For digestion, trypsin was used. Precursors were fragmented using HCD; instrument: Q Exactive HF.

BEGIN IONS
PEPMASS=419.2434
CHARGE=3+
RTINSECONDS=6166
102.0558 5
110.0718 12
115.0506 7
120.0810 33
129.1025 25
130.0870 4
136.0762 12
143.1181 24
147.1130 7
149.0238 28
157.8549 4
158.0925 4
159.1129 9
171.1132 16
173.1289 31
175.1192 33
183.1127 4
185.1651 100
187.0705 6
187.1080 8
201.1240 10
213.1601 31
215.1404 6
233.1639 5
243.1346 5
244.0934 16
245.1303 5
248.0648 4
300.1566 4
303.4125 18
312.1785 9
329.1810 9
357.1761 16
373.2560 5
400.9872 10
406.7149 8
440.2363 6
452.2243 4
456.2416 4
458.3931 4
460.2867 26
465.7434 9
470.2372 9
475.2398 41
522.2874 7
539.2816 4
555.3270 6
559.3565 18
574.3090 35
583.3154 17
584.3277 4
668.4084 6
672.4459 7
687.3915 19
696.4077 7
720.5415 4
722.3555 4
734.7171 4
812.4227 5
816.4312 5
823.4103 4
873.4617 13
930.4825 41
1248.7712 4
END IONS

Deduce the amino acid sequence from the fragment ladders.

The precursor ion at m/z 419.2434 carries charge 3+, so its neutral mass is 1254.708 Da.

The y series goes from the C-terminus, and its starting value is water plus a proton (19.018):
y1 175.1192: +156.1014 = R
y2 312.1785: +137.0593 = H
y3 475.2398: +163.0613 = Y
y4 574.3090: +99.0692 = V
y5 687.3915: +113.0825 = L/I
y6 816.4312: +129.0397 = E
y7 873.4617: +57.0305 = G
y8 930.4825: +57.0208 = G
Spacing between the final y ion and MH+: 325.23 = an unresolved gap

Putting the steps together: [325.23]GGELVYHR. This is not a full sequence. Leu and Ile weigh the same, so both are written L.

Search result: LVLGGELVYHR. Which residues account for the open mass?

325.23 = LVL (calculated 325.237)
Whole peptide: calculated 1254.708 Da, measured 1254.708.

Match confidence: 99%
Peaks accounted for: 175.1192 y1, 312.1785 y2, 475.2398 y3, 574.3090 y4, 687.3915 y5, 816.4312 y6, 873.4617 y7, 930.4825 y8, 465.7434 y8 2+, 522.2874 y9 2+, 213.1601 b2, 158.0925 y1-NH3, 185.1651 a2, 115.0506 internal GG, 143.1181 internal LG-CO, 171.1132 internal LG, 187.0705 internal GE, 215.1404 internal EL-CO, 243.1346 internal EL, 244.0934 internal GGE, 300.1566 internal GEL, 357.1761 internal LGGE, 102.0558 imm(E), 110.0718 imm(H), 136.0762 imm(Y)